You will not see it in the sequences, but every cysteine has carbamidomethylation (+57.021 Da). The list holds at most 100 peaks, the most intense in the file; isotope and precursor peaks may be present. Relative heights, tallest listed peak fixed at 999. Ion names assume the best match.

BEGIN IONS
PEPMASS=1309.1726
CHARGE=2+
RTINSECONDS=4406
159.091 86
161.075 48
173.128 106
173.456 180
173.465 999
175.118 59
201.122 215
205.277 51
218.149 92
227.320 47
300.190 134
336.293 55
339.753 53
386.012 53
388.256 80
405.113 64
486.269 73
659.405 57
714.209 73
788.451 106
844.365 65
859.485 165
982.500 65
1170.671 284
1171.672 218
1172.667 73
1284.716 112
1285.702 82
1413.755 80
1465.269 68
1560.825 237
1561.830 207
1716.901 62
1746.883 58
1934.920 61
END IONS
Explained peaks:
mz,ion
218.149,y2 +AK
388.256,y4 +AV
659.405,y7 +GTI
788.451,y8 +E
859.485,y9 +A
1170.671,y12 +PTL
1284.716,y13 +N
1413.755,y14 +E
1560.825,y15 +F
1716.901,y17 +GV
201.122,b2 +TV
300.190,b3 +V
486.269,b4 +W
173.128,a2
159.091,Imm-W
1171.672,y12+i
1172.667,y12+2i
1561.830,y15+i
Assignment: TVVWNGPM[Oxidation]GVFENPTLAEGTIAVAK (almost certain)
Bond coverage: 13 of 24
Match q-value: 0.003
Measured neutral mass: 2616.331 Da
Order taken from the database: T1-V2, N5-M8, G9-V10, P14-L16, G19-I21, A22-V23, A24-K25

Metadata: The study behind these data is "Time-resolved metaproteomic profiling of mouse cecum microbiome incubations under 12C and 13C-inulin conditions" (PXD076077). Peptides were produced with trypsin as the protease. The spectra come from Orbitrap Fusion, and fragmentation was by HCD.